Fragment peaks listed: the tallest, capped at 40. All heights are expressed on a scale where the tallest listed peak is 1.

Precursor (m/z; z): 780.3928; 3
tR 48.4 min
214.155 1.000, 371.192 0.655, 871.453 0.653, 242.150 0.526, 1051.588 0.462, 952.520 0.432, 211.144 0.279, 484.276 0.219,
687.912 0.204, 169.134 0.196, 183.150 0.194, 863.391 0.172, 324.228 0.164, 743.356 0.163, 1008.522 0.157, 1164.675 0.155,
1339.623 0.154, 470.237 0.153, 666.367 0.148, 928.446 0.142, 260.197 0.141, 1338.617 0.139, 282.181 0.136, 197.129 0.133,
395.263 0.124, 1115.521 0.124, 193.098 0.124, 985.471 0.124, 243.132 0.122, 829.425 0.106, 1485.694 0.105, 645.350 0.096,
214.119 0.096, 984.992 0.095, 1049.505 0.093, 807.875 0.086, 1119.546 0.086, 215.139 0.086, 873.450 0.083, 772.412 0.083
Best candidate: [+57.0215]-AIELLQEFSDQHPENAAEIK
Certainty: 0.70
Peak annotations:
214.155 1.000 = a2, 371.192 0.655 = b3, 871.453 0.653 = y8, 242.150 0.526 = b2, 1051.588 0.462 = ?, 952.520 0.432 = ?, 211.144 0.279 = ?, 484.276 0.219 = b4,
687.912 0.204 = ?, 169.134 0.196 = ?, 183.150 0.194 = ?, 863.391 0.172 = y15-NH3++, 324.228 0.164 = ?, 743.356 0.163 = y13++, 1008.522 0.157 = y9, 1164.675 0.155 = ?,
1339.623 0.154 = y12 13C, 470.237 0.153 = ?, 666.367 0.148 = ?, 928.446 0.142 = y16++, 260.197 0.141 = y2, 1338.617 0.139 = y12, 282.181 0.136 = ?, 197.129 0.133 = ?,
395.263 0.124 = ?, 1115.521 0.124 = ?, 193.098 0.124 = ?, 985.471 0.124 = ?, 243.132 0.122 = internal-IE, 829.425 0.106 = ?, 1485.694 0.105 = y13, 645.350 0.096 = y6,
214.119 0.096 = ?, 984.992 0.095 = y17++, 1049.505 0.093 = y18++, 807.875 0.086 = y14++, 1119.546 0.086 = y10-NH3, 215.139 0.086 = internal-IE-CO, 873.450 0.083 = ?, 772.412 0.083 = ?

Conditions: Derived from Homo sapiens. Paclitaxel-arrested 293T cells lysed, anti-FLAG immunoprecipitation, SDS-PAGE, in-gel tryptic digestion; nano-LC C18 120 min gradient, Q Exactive HF-X DDA, ion trap CID MS/MS; Sequest HT/Proteome Discoverer and SAINT scoring. The protein sample was treated with trypsin for digestion. Fragmentation | HCD.